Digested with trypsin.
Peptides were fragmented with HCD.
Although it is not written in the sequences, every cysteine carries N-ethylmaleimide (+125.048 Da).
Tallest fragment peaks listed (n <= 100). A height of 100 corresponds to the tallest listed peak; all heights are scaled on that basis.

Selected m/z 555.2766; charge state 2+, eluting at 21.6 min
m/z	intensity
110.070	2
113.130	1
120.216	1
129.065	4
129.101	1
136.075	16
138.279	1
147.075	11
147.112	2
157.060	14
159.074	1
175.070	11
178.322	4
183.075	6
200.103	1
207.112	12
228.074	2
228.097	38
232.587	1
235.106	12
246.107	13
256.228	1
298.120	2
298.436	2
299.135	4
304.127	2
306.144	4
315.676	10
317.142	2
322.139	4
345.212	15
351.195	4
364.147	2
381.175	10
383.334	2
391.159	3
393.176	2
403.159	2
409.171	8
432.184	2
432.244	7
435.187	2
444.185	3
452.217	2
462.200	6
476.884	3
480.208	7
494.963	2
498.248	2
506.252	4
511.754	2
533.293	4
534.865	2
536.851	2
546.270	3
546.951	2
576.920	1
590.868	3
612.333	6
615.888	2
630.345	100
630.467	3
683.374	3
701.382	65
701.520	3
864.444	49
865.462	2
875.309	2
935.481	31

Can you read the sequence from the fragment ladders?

The neutral mass of the precursor (m/z 555.2766, 2+) is 1108.539 Da.

For the y series, read from the C-terminus and start from water plus a proton (19.018):
y1 147.112: +128.094 = K
y3 345.212: +198.100 = a gap, perhaps P + T
y4 432.244: +87.032 = S
y5 533.293: +101.049 = T
y6 630.345: +97.052 = P
y7 701.382: +71.037 = A
y8 864.444: +163.062 = Y
y9 935.481: +71.037 = A
Step from the final y ion to the whole peptide (MH+): 174.06 = perhaps S + S

The b ions, taken from the N-terminus, build up from a proton (1.007):
b2 175.070: +174.063 = perhaps S + S
b3 246.107: +71.037 = A
b4 409.171: +163.064 = Y
b5 480.208: +71.037 = A

Sequence with mass gaps: (174.063 Da)AYAPTS(198.100 Da)K.

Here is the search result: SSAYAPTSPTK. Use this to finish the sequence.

174.063 = SS (calculated 174.064)
198.100 = PT (calculated 198.100)
Its calculated mass is 1108.540 Da, and the precursor gives 1108.539.

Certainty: high
Marked peaks:
ion	m/z
y1	147.11
y3	345.21
y4	432.24
y5	533.29
y6	630.35
y6²⁺	315.68
y7	701.38
y7²⁺	351.20
y8	864.44
y9	935.48
b2	175.07
b3	246.11
b4	409.17
b5	480.21
y1-H2O	129.10
y6-H2O	612.33
y7-H2O	683.37
b2-H2O	157.06
b3-H2O	228.10
b4-H2O	391.16
b5-H2O	462.20
a2	147.08
a4	381.18
parent-H2O²⁺	546.27
int(SA)	159.07
int(AY-CO)	207.11
int(AY)	235.11
int(SAY-H2O)	304.13
int(AYA)	306.14
int(SAY)	322.14
int(SAYA)	393.18
Y immonium	136.08